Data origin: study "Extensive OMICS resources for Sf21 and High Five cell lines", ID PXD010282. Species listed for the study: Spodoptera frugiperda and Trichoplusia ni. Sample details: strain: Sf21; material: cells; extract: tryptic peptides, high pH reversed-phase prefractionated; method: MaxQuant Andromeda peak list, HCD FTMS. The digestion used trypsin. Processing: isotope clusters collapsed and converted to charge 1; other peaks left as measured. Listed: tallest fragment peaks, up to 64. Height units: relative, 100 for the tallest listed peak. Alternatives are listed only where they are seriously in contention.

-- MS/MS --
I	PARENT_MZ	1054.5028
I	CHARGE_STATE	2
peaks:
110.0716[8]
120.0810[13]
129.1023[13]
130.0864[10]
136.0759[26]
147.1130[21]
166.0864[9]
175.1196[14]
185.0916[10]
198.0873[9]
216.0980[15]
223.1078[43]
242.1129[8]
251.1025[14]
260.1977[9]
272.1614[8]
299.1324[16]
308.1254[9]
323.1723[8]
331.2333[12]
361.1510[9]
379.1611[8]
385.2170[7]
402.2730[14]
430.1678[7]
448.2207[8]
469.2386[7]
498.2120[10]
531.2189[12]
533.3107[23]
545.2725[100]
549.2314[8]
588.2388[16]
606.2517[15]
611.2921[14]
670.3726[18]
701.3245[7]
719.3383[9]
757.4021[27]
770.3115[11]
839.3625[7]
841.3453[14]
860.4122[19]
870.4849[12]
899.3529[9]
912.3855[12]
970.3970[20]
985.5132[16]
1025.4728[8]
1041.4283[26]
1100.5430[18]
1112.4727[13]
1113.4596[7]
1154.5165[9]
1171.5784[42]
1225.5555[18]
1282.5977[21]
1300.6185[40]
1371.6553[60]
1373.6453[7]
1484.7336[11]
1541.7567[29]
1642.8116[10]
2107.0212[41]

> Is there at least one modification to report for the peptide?
No modifications to list.

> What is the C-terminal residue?
K = lysine.

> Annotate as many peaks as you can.
110.07 -> immonium H | 129.10 -> y1-H2O | 130.09 -> y1-NH3 | 136.08 -> immonium Y | 147.11 -> y1 | 198.09 -> int GGT-H2O | 216.10 -> int GGT | 223.11 -> a2 | 251.10 -> b2 | 260.20 -> y2 | 272.16 -> int TGL | 308.13 -> b3 | 331.23 -> y3 | 379.16 -> int YGGT | 402.27 -> y4 | 533.31 -> y5 | 549.23 -> b6-H2O | 606.25 -> b7-H2O | 670.37 -> y6 | 719.34 -> b8-H2O | 757.40 -> y7 | 870.48 -> y8 | 985.51 -> y9 | 1100.54 -> y10 | 1171.58 -> y11 | 1282.60 -> y12-H2O | 1300.62 -> y12 | 1371.66 -> y13 | 1484.73 -> y14 | 1541.76 -> y15 | 1642.81 -> y16

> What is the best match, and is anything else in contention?
SYGGTTGLAEADDISHMAAIK
Conf.: confident, 99%

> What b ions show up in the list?
b2 and b3.